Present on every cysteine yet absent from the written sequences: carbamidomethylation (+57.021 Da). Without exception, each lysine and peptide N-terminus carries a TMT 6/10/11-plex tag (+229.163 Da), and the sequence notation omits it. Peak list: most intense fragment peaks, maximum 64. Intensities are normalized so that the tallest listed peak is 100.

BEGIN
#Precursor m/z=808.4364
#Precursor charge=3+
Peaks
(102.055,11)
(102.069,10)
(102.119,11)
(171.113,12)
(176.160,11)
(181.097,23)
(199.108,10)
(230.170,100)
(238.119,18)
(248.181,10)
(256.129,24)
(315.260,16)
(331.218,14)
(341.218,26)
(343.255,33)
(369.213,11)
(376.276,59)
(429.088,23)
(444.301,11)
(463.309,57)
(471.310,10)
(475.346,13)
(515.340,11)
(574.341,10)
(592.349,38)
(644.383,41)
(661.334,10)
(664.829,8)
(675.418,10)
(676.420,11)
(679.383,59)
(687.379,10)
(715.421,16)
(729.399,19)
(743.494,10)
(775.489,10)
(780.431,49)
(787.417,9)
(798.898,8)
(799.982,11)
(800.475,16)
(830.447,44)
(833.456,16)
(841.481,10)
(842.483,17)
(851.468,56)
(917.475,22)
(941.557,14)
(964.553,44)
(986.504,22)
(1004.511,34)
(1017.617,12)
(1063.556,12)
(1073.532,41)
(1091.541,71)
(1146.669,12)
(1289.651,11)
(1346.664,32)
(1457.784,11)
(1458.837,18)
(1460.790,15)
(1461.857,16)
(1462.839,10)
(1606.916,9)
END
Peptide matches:
#1 LTAEADSSSPTGILATSESK: 99%
Mods: only the fixed ones; Formula: C97[13C]8H177N23[15N]2O39; Monoisotopic mass: 2422.2845 Da; Bond coverage: 18 of 19; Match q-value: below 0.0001; Protein match: Shootin-1 (Shtn1, A0MZ67); Protein's organism: Rattus norvegicus
Fragment ions: [(102.055, "imm E"), (171.113, "internal-GI"), (181.097, "internal-PT-18"), (199.108, "internal-PT"), (230.170, "tag ion"), (238.119, "internal-PTG-18"), (256.129, "internal-PTG"), (315.260, "a1"), (343.255, "b1"), (369.213, "internal-PTGI"), (376.276, "y1"), (444.301, "b2"), (463.309, "y2"), (515.340, "b3"), (574.341, "y3-18"), (592.349, "y3"), (644.383, "b4"), (679.383, "y4"), (715.421, "b5"), (780.431, "y5"), (830.447, "b6"), (833.456, "y6-18"), (851.468, "y6"), (917.475, "b7"), (964.553, "y7"), (986.504, "b8-18"), (1004.511, "b8"), (1063.556, "a9"), (1073.532, "b9-18"), (1091.541, "b9"), (1289.651, "b11"), (1346.664, "b12")]

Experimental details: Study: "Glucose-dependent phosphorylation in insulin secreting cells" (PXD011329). Material from Rattus norvegicus was analysed. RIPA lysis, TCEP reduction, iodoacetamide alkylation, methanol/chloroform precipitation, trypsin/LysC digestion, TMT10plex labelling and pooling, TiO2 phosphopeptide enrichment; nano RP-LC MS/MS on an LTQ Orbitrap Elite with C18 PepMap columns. Enzyme: trypsin. Measurements were performed with LTQ Orbitrap Elite as the instrument.